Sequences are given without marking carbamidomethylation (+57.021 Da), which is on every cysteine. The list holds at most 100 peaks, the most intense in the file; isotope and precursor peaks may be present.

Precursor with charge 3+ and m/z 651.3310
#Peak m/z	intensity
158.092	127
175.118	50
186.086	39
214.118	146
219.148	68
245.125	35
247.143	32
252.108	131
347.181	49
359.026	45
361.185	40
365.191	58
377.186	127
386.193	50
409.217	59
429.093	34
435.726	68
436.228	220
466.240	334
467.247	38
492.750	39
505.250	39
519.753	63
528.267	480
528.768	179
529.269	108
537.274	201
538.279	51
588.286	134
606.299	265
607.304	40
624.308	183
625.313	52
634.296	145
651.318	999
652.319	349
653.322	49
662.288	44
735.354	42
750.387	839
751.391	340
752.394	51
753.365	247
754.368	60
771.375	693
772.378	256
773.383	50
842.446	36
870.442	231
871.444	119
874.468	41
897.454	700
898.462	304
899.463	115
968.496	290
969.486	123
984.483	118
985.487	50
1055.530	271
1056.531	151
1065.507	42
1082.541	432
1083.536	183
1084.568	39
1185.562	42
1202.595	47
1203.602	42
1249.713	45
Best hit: HNLASTFVNAFVNAGFSR [0.99]
Formula: C88H130N26O25; Theoretical neutral mass: 1950.9700 Da; Precursor error: +0.6 ppm; Share of listed intensity explained: 83%; Backbone bonds with an ion: 13 of 17; Precursor neutral mass: 1950.971 Da; Order not shown by the fragments: H1-N2, S5-T6, V12-N13, F16-S17
Matched peaks: 175.118 -> y1, 409.217 -> y3, 466.240 -> y4, 537.274 -> y5, 750.387 -> y7, 897.454 -> y8, 968.496 -> y9, 1082.541 -> y10, 252.108 -> b2, 365.191 -> b3, 436.228 -> b4, 624.308 -> b6, 771.375 -> b7, 386.193 -> b7^2+, 870.442 -> b8, 435.726 -> b8^2+, 984.483 -> b9, 492.750 -> b9^2+, 1055.530 -> b10, 528.267 -> b10^2+, 1202.595 -> b11, 158.092 -> y1-17, 245.125 -> y2-17, 634.296 -> y6-17, 1065.507 -> y10-17, 347.181 -> b3-18, 505.250 -> b5-18, 606.299 -> b6-18, 753.365 -> b7-18, 377.186 -> b7-18^2+, 519.753 -> b10-17^2+, 1185.562 -> b11-17, 735.354 -> b14-17^2+, 842.446 -> a8, 186.086 -> int. NA, 214.118 -> int. VN, 219.148 -> int. FV-28, 247.143 -> int. FV, 361.185 -> int. FVN, 467.247 -> y4 isotope, 528.768 -> b10^2+ isotope, 529.269 -> b10^2+ 2nd isotope, 538.279 -> y5 isotope, 607.304 -> b6-18 isotope, 625.313 -> b6 isotope, 751.391 -> y7 isotope, 752.394 -> y7 2nd isotope, 754.368 -> b7-18 isotope, 772.378 -> b7 isotope, 773.383 -> b7 2nd isotope, 871.444 -> b8 isotope, 898.462 -> y8 isotope, 899.463 -> y8 2nd isotope, 985.487 -> b9 isotope, 1056.531 -> b10 isotope, 1083.536 -> y10 isotope, 1203.602 -> b11 isotope

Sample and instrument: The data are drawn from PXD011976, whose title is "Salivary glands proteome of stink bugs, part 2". organism=Nezara viridula. The proteins had been digested by trypsin. Spectra were acquired on Q Exactive Plus.